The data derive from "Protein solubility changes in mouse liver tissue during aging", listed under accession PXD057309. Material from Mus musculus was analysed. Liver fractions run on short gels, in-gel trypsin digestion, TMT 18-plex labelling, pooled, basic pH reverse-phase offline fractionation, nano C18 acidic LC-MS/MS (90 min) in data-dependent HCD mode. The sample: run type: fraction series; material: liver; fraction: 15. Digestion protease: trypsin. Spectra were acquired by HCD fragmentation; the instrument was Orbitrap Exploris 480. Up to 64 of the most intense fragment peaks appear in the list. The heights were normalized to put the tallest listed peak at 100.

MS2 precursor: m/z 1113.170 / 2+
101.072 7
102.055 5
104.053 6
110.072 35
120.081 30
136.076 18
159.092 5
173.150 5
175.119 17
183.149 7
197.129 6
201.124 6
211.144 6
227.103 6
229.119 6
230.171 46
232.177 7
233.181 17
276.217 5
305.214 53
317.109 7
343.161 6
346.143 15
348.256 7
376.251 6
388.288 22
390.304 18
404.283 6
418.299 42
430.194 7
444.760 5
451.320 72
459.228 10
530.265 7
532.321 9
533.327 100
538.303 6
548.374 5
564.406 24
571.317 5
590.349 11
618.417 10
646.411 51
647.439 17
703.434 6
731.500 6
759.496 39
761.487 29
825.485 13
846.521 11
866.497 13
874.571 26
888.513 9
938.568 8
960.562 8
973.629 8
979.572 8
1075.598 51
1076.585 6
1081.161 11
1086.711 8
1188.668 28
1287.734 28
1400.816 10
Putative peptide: [TMTpro]-LDILSNDLVINM[Oxidation]LK[TMTpro]
Probability: 90%
Lower-ranked matches: none
Modifications: a TMTpro tag on the N-terminus, oxidation on M12 and a TMTpro tag on K14
Calculated mass: 2224.2998 Da
Share of listed intensity explained: 57%
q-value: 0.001
Precursor neutral mass: 2224.325 Da
Identified fragments: {"104.053": "immonium M", "201.124": "internal LS", "229.119": "internal DI", "305.214": "intact tag", "317.109": "internal SND", "343.161": "internal NDL", "390.304": "a1", "418.299": "b1", "430.194": "internal LSND", "451.320": "y1", "533.327": "b2", "564.406": "y2", "618.417": "a3", "646.411": "b3", "647.439": "y3-CH4SO", "731.500": "a4", "759.496": "b4", "761.487": "y4-CH4SO", "825.485": "y4", "846.521": "b5", "874.571": "y5-CH4SO", "938.568": "y5", "960.562": "b6", "1075.598": "b7", "1081.161": "p-CH4SO++"}